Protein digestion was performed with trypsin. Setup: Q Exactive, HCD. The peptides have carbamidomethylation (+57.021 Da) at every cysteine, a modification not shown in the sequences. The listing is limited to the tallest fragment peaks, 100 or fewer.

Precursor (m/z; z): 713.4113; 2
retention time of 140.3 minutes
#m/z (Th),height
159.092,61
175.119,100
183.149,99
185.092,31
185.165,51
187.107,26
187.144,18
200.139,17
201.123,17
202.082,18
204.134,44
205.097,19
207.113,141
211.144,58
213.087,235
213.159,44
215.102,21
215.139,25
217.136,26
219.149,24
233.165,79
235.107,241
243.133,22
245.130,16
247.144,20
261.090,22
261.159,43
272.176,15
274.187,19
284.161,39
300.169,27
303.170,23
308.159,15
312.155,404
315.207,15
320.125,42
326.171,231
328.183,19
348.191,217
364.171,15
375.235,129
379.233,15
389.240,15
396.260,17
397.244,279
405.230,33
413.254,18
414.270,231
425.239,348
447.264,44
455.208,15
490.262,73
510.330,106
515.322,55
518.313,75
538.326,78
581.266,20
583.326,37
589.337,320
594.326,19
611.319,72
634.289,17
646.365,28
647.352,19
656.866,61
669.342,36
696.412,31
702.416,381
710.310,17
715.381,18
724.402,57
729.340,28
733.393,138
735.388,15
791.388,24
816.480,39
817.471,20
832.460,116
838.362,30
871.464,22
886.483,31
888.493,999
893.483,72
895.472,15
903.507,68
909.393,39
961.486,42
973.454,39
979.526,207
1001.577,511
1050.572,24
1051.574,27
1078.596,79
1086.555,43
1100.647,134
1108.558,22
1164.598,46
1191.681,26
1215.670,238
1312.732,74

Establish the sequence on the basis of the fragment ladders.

At charge 2+, a precursor m/z of 713.4113 gives a neutral mass of 1424.808 Da.

For the y series, read from the C-terminus and start from water plus a proton (19.018):
y1 175.119: +156.101 = R
y2 274.187: +99.068 = V
y3 375.235: +101.048 = T
y4 490.262: +115.027 = D
y6 702.416: +212.154 = a gap consistent with L/I + V
y7 888.493: +186.077 = W
y8 1001.577: +113.084 = L/I
y9 1100.647: +99.070 = V
y10 1215.670: +115.023 = D
y11 1312.732: +97.062 = P
Delta (MH+ - last y): 113.08 = L/I

With a proton (1.007) as the starting point, the b ladder from the N-terminus reads:
b2 211.144: +210.137 = a gap consistent with L/I + P
b3 326.171: +115.027 = D
b4 425.239: +99.068 = V
b5 538.326: +113.087 = L/I
b6 724.402: +186.076 = W
b? 1051.574: +327.172 = a stretch that the mass alone does not identify
Remainder from the last b ion to MH+ minus water: 356.23 = a stretch that the mass alone does not identify

So far the sequence reads LPDVLW(212.154 Da)DTVR, with masses in place of the unread parts. Leu and Ile weigh the same, so both are written L.

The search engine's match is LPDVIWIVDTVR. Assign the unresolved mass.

IV weighs 212.152, for the gap of 212.154.
Whole peptide: calculated 1424.803 Da, measured 1424.808.

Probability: 99%
Peak assignments:
| m/z | ion |
|---|---|
| 175.119 | y1 |
| 274.187 | y2 |
| 375.235 | y3 |
| 490.262 | y4 |
| 702.416 | y6 |
| 888.493 | y7 |
| 1001.577 | y8 |
| 1100.647 | y9 |
| 1215.670 | y10 |
| 1312.732 | y11 |
| 656.866 | y11++ |
| 211.144 | b2 |
| 326.171 | b3 |
| 425.239 | b4 |
| 538.326 | b5 |
| 724.402 | b6 |
| 1051.574 | b9 |
| 871.464 | y7-NH3 |
| 308.159 | b3-H2O |
| 183.149 | a2 |
| 397.244 | a4 |
| 510.330 | a5 |
| 696.412 | a6 |
| 185.092 | internal-PD-CO |
| 185.165 | internal-VI-CO |
| 187.107 | internal-DV-CO |
| 201.123 | internal-TV |
| 213.087 | internal-PD |
| 213.159 | internal-VI |
| 215.102 | internal-DV |
| 272.176 | internal-IW-CO |
| 300.169 | internal-IW |
| 312.155 | internal-PDV |
| 413.254 | internal-IWI |
| 611.319 | internal-PDVIW |
| 159.092 | Imm-W |